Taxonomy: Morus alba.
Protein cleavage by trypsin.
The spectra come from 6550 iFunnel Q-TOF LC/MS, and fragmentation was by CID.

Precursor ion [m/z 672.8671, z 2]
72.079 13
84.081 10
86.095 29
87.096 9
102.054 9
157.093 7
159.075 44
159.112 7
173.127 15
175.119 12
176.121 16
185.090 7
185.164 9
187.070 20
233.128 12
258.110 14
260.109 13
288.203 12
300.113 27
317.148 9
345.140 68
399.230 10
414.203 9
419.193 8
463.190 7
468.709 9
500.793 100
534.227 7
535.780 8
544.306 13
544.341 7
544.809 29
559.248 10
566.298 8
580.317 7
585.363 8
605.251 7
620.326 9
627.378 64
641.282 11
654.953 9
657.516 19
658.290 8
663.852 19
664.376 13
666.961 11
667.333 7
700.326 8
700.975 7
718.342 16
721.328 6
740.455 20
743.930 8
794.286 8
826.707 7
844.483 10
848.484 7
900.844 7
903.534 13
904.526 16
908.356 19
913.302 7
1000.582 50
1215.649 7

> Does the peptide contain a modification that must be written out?
No, none to report.

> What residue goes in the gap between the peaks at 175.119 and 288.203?
Spacing 113.084 -> leucine or isoleucine (L/I), residue mass 113.084.

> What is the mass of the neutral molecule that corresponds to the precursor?
1343.720 Da, the result of (m/z minus 1.00728) times 2.

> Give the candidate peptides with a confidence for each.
{"GEASPYLPELLR": 0.90}

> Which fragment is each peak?
m/z 86.095: Imm-L/I
m/z 102.054: Imm-E
m/z 159.075: a2
m/z 175.119: y1
m/z 185.090: internal SP
m/z 187.070: b2
m/z 258.110: b3
m/z 288.203: y2
m/z 317.148: a4
m/z 345.140: b4
m/z 419.193: internal ASPY
m/z 500.793: y8 2+
m/z 544.306: y9 2+
m/z 605.251: b6
m/z 627.378: y5
m/z 663.852: parent-H2O 2+
m/z 700.326: b7-H2O
m/z 718.342: b7
m/z 740.455: y6
m/z 903.534: y7
m/z 1000.582: y8

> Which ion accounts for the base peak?
The identity of the m/z 500.793 peak is y8 2+: the last 8 residues (PYLPELLR), charge 2+.

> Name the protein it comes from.
Ribonuclease (L484_011603, W9RKR0, Morus notabilis), residues 128 to 139.